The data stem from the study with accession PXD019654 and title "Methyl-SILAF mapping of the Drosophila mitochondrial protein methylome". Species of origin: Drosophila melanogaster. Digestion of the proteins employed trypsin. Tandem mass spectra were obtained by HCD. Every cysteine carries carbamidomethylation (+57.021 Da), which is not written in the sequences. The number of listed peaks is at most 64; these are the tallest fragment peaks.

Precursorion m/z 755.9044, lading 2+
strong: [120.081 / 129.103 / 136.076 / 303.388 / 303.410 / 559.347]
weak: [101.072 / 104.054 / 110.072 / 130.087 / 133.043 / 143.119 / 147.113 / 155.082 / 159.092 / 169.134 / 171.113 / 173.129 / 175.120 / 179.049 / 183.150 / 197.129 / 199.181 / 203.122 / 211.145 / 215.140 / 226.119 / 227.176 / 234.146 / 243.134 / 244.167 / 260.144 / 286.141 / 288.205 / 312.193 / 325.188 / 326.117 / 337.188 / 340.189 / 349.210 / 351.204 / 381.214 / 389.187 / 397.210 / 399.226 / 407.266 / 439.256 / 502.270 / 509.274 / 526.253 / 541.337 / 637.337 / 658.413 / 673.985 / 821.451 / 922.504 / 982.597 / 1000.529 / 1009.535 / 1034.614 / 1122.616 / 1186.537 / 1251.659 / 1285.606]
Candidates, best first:
* MKELSTALQQFSK [0.99]
Mods: none
Molecular formula: C66H111N17O21S
Intensity explained: 36%
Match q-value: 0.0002
Protein: Probable enoyl-CoA hydratase, mitochondrial (Echs1, Q7JR58)
Residues: 71-83
Organism: Drosophila melanogaster
Precursor neutral mass: 1509.794 Da
Order taken from the database: M1-K2, A7-L8
Ions assigned:
m/z 101.072: Imm-Q
m/z 104.054: Imm-M
m/z 120.081: Imm-F
m/z 129.103: y1-H2O
m/z 130.087: y1-NH3
m/z 147.113: y1
m/z 234.146: y2
m/z 260.144: b2
m/z 381.214: y3
m/z 389.187: b3
m/z 502.270: b4
m/z 509.274: y4
m/z 637.337: y5
m/z 821.451: y7
m/z 922.504: y8
m/z 1009.535: y9
m/z 1122.616: y10
m/z 1251.659: y11